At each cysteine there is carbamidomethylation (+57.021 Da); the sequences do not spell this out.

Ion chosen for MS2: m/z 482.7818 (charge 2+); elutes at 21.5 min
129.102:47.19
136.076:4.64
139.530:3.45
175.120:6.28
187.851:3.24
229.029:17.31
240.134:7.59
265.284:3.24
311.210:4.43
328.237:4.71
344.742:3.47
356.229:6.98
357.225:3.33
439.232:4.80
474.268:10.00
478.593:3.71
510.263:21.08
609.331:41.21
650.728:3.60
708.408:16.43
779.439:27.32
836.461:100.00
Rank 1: KGAVVATYR - very high, 99%
Elemental formula: C43H73N13O12
Calculated mass: 963.5502 Da
Precursor error: -1.2 ppm
Intensity explained: 73%
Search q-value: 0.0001
Neutral mass: 963.549 Da
Peak identities:
129.102:47.19 [unassigned]
136.076:4.64 [immonium Y]
139.530:3.45 [unassigned]
175.120:6.28 [y1]
187.851:3.24 [unassigned]
229.029:17.31 [unassigned]
240.134:7.59 [b3-NH3]
265.284:3.24 [unassigned]
311.210:4.43 [unassigned]
328.237:4.71 [a4]
344.742:3.47 [unassigned]
356.229:6.98 [b4]
357.225:3.33 [unassigned]
439.232:4.80 [y3]
474.268:10.00 [prec-NH3²⁺]
478.593:3.71 [unassigned]
510.263:21.08 [y4]
609.331:41.21 [y5]
650.728:3.60 [unassigned]
708.408:16.43 [y6]
779.439:27.32 [y7]
836.461:100.00 [y8]

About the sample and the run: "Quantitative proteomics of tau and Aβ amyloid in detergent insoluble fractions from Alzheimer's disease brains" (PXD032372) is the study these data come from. The sample was taken from Homo sapiens. Enzyme: Lys-N. MS/MS on Orbitrap Eclipse, fragmentation by HCD.